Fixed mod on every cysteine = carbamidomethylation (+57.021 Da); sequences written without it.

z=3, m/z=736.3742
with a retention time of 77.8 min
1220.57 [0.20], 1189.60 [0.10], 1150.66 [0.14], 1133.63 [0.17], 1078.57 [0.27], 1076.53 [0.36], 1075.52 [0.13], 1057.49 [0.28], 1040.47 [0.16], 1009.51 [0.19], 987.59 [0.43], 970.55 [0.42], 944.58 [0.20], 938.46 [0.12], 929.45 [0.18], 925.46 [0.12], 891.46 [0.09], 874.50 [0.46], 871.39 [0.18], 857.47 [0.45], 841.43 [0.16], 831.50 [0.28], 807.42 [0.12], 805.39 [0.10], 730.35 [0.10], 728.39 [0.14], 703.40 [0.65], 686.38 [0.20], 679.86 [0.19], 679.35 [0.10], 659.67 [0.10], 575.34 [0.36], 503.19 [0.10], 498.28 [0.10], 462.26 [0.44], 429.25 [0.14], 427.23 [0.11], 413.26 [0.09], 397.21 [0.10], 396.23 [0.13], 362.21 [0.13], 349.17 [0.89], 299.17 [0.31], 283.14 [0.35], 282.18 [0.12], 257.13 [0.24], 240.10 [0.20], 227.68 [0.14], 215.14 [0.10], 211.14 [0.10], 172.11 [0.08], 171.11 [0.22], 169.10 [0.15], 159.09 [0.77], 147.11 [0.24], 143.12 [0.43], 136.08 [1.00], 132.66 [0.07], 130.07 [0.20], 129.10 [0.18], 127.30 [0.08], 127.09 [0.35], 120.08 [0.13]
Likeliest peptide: GLQQQNSDWYLK(carb)QLLSDK, 90%
Modifications: carbamylation on K12 | Formula: C97H151N27O32 | Monoisotopic mass: 2206.1018 Da | Mass error: -0.5 ppm | Intensity explained: 56% | Bond coverage: 11 of 17 | From protein: Ras GTPase-activating-like protein IQGAP1 (IQGAP1, P46940) | Residues: 337-354 | Stretches of unproven order: G1-L2, Q5-D8, W9-Y10, S16-D17
Marked peaks:
147.11,y1
349.17,y3
462.26,y4
575.34,y5
703.40,y6
874.50,y7
987.59,y8
171.11,b2
299.17,b3
427.23,b4
871.39,b8
129.10,y1-H2O
686.38,y6-NH3
857.47,y7-NH3
970.55,y8-NH3
1133.63,y9-NH3
143.12,a2
257.13,internal QQ
503.19,internal NSDW
136.08,Y immonium
159.09,W immonium

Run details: Species: Homo sapiens. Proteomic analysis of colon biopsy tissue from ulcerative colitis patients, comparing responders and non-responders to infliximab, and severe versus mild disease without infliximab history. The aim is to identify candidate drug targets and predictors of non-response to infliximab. Sample conditions: material: colon biopsy tissue; clinical group: severe ulcerative colitis; treatment: none (no infliximab history). The peptides result from digestion with trypsin. Instrument: Orbitrap Exploris 480 (fragmentation by HCD).